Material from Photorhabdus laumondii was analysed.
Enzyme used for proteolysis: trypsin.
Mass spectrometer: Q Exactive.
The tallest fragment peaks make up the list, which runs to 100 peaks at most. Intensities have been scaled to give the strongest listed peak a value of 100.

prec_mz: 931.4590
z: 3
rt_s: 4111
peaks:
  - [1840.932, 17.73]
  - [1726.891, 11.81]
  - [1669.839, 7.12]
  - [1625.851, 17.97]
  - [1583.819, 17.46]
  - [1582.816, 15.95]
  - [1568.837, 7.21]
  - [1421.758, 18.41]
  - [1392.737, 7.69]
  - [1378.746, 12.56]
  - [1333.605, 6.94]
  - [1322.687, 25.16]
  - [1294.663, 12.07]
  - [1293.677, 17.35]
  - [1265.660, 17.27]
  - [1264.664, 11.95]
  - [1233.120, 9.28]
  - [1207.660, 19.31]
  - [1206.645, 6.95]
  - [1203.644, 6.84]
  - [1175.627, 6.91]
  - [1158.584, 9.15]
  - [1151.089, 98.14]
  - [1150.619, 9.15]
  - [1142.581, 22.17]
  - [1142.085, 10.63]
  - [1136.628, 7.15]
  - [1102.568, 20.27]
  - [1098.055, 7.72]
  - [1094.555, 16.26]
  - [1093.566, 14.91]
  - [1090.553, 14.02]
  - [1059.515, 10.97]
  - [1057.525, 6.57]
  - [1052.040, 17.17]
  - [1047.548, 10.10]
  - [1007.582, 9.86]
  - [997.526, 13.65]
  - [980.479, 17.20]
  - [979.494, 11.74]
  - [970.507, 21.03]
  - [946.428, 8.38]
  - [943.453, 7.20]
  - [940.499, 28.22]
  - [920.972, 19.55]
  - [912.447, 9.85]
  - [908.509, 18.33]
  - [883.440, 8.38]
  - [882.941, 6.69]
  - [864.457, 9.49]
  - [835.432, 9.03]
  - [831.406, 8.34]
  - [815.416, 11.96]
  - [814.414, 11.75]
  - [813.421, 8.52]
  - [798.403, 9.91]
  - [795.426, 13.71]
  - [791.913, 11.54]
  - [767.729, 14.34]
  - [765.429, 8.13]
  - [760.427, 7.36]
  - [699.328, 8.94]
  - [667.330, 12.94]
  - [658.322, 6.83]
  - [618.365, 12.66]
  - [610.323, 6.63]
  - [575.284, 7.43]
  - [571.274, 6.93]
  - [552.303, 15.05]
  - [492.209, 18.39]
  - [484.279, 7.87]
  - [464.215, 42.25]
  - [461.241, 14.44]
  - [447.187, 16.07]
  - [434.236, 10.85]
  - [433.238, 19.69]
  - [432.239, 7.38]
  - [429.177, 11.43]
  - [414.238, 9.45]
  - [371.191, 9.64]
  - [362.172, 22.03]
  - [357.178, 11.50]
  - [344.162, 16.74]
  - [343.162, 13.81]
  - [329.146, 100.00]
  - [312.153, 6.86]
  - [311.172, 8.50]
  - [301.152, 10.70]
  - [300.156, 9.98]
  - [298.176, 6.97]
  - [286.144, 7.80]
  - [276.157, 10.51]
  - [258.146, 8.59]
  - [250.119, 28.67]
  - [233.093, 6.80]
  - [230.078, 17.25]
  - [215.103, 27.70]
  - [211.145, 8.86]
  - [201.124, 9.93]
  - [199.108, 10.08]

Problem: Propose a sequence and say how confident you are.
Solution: VDNYPTYVNTGFVDAEVLKDYIEK
Match confidence: very high, 99%
Other contenders: none

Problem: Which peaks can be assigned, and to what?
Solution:
PT internal: 199.108
b2: 215.103
DN internal: 230.078
y2-H2O: 258.146
y2: 276.157
VDA internal: 286.144
AEV internal: 300.156
a3: 301.152
b3: 329.146
YPT-H2O internal: 344.162
YPT internal: 362.172
PTYV internal: 461.241
a4: 464.215
b4: 492.209
y4: 552.303
PTYVN internal: 575.284
y5: 667.330
y6: 795.426
y14++: 813.421
y7: 908.509
y16-NH3++: 912.447
y16++: 920.972
y17++: 970.507
y8: 1007.582
y18++: 1052.040
y19-H2O++: 1093.566
y19++: 1102.568
y9: 1136.628
y20-H2O++: 1142.085
y20-NH3++: 1142.581
y20++: 1151.089
y10: 1207.660
y11: 1322.687
y12: 1421.758
y13: 1568.837
y14: 1625.851
y15: 1726.891
y16: 1840.932
Likely interfering peptide: LGGDVEQVNPLSPVDLVIDHSVM[Oxidation]VDK, charge 3, m/z 931.14; its peaks: b4 343.162, b6 571.274, b7 699.328, b8 798.403, y7 831.406, y8 946.428, y9 1059.515, y10 1158.584, y14 1582.816, y15 1669.839